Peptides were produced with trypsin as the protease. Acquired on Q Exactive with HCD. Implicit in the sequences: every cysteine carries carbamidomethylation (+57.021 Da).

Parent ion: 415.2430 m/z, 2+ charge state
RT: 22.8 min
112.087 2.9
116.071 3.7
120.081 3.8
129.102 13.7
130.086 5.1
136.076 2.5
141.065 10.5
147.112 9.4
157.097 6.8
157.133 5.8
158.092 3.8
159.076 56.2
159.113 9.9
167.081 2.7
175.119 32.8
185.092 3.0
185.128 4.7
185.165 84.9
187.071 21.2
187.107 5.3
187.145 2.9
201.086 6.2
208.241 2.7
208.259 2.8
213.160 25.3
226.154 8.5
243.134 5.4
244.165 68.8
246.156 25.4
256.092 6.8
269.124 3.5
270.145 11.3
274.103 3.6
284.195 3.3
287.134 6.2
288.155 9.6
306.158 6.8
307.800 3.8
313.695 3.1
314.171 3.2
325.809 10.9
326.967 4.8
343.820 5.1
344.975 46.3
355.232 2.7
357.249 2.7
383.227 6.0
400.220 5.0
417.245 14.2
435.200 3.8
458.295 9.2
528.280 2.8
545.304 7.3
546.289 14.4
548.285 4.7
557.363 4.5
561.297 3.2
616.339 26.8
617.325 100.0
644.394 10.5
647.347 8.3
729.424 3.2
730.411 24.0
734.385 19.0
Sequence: VLAELER
Confidence: almost certain
Modifications: none; Elemental formula: C36H64N10O12; Calculated monoisotopic mass: 828.4705 Da; Error: +1.1 ppm; Intensity explained: 39%; Order not shown by the fragments: L5-E6
Fragment annotation: 175.119 = y1, 417.245 = y3, 546.289 = y4, 617.325 = y5, 730.411 = y6, 213.160 = b2, 284.195 = b3, 158.092 = y1-NH3, 287.134 = y2-NH3, 400.220 = y3-NH3, 528.280 = y4-H2O, 185.165 = a2, 314.171 = internal LAE, 112.087 = immonium R-NH3